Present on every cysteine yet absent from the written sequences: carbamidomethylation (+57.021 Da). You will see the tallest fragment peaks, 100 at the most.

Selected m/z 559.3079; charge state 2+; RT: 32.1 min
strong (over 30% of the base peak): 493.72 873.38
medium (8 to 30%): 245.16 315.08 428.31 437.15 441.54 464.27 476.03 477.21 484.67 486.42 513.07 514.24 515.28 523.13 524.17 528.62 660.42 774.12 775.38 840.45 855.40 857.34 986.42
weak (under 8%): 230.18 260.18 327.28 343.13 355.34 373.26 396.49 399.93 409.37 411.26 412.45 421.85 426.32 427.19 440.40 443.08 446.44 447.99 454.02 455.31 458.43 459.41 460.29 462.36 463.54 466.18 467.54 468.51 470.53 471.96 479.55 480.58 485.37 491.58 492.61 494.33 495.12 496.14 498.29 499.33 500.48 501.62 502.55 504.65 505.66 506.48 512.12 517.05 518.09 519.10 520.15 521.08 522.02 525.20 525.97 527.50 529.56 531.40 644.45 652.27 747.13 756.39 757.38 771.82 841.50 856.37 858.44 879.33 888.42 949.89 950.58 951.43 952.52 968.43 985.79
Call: TQISETNVIL (firm, 98%)
Modifications: none
Molecular formula: C48H84N12O18
Monoisotopic mass: 1116.6027 Da
Mass error: -1.3 ppm
From protein: Keratin, type II cytoskeletal 1 (KRT1, P04264)
Protein positions: 328-337
Protein's organism: Homo sapiens
Measured neutral mass: 1116.601 Da
What each peak is: 245.16: y_2, 315.08: a_3, 343.13: b_3, 660.42: b_6, 756.39: b_7-H2O, 775.38: y_7, 855.40: b_8-H2O, 873.38: b_8, 888.42: y_8, 968.43: b_9-H2O, 986.42: b_9

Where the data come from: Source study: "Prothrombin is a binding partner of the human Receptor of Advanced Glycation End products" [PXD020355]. The biological material was derived from Homo sapiens. Protease used: chymotrypsin. Acquisition details: instrument LTQ Orbitrap, fragmentation CID. Fragments were measured at unit resolution, so match them within 0.5 m/z.